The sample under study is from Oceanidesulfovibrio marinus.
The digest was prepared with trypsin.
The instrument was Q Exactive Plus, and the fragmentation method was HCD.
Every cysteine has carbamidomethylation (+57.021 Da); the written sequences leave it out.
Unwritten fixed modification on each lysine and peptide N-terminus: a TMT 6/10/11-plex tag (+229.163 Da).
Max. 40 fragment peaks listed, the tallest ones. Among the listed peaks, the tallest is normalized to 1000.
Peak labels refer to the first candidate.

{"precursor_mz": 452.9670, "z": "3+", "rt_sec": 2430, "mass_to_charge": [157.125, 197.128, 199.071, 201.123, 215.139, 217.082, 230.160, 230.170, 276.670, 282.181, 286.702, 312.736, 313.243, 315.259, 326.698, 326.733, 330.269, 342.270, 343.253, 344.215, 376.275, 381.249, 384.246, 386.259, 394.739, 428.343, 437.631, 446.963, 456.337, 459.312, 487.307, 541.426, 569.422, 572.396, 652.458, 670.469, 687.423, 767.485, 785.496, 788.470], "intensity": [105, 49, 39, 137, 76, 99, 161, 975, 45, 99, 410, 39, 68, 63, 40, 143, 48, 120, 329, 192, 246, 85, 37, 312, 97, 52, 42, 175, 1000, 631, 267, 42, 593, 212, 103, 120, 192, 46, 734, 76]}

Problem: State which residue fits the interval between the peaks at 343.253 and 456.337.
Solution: Delta = 113.084; match: leucine or isoleucine (L/I) (residue mass 113.084).

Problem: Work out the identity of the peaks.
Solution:
mz,ion
197.128,int. IT-H2O
199.071,int. TD-H2O
215.139,int. IT
217.082,int. TD
230.170,intact tag
286.702,y3 2+
315.259,a1
343.253,b1
344.215,y4 2+
394.739,y5 2+
428.343,a2
446.963,prec-H2O 3+
456.337,b2
541.426,a3
569.422,b3
572.396,y3
652.458,b4-H2O
670.469,b4
687.423,y4
767.485,b5-H2O
785.496,b5
788.470,y5

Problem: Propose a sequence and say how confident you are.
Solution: LIITDVKP, probability 98%

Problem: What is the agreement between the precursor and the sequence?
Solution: That is an error of -0.2 ppm, since the calculated m/z is 452.9671.

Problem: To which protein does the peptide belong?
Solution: HD domain-containing protein (DQK91_01920, A0A6P1ZL83), residues 78 to 85.

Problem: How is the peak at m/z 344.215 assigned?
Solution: The peak at m/z 344.215 comes from y4 2+, that is, the last 4 residues (DVKP), charge 2+.